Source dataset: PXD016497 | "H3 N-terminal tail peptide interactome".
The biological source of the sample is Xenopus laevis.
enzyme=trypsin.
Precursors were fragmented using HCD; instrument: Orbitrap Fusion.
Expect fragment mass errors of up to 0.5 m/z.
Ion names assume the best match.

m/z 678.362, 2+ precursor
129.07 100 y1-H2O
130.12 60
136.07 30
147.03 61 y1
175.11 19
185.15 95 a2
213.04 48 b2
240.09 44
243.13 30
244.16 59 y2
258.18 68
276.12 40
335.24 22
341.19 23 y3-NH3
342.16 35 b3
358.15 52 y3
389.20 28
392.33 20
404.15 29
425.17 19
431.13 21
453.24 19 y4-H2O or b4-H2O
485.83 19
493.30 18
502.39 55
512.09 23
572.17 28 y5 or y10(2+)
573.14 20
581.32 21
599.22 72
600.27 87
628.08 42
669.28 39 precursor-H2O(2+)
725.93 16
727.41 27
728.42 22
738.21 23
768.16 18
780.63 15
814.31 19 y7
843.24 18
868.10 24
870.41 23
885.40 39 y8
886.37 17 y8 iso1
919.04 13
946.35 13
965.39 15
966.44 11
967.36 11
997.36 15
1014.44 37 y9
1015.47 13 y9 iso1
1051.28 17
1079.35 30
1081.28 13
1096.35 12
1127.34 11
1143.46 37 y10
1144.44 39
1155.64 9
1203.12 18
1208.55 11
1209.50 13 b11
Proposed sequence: VLEEANQTINPK
Est. probability: 99%
Runners-up: none
Modified residues: none; Monoisotopic mass: 1354.7092 Da; Matched intensity: 38%; Cleavages seen: 7 of 11; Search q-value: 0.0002; Precursor neutral mass: 1354.709 Da; Order taken from the database: V1-L2, N6-I9